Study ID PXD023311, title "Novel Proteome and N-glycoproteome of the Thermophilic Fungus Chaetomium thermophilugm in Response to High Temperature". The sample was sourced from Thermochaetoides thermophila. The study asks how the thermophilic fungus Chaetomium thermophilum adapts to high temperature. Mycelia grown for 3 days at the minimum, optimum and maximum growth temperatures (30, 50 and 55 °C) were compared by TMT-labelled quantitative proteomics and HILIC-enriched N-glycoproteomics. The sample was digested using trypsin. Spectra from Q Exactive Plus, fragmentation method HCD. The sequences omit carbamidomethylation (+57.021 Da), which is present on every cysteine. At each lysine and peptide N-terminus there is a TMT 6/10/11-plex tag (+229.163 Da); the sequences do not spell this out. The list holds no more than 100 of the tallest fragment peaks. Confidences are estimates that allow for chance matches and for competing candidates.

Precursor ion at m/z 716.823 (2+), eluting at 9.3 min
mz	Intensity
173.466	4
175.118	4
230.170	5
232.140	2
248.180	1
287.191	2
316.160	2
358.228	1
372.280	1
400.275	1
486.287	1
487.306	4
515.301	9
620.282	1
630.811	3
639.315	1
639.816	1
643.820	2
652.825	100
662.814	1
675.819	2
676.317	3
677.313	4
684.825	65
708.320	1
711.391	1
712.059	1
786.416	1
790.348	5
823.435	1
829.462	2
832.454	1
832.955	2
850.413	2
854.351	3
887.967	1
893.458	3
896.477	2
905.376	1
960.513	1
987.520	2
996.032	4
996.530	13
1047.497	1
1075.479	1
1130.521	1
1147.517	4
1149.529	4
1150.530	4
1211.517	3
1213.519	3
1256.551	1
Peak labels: 175.118 -> y1 +R, 287.191 -> b1 +G, 400.275 -> b2 +L, 515.301 -> b3 +D, 850.413 -> b6 +M[Oxidation]ST, 620.282 -> y5-CH4SO, 854.351 -> y7-CH4SO, 786.416 -> b6-CH4SO, 1047.497 -> b8-CH4SO, 372.280 -> a2, 487.306 -> a3, 684.825 -> precursor-CH4SO²⁺, 230.170 -> whole tag
What it could be: {"GLDM[Oxidation]STCTM[Oxidation]R": 0.90}
Calculated mass: 1431.6359 Da
Matched intensity: 34%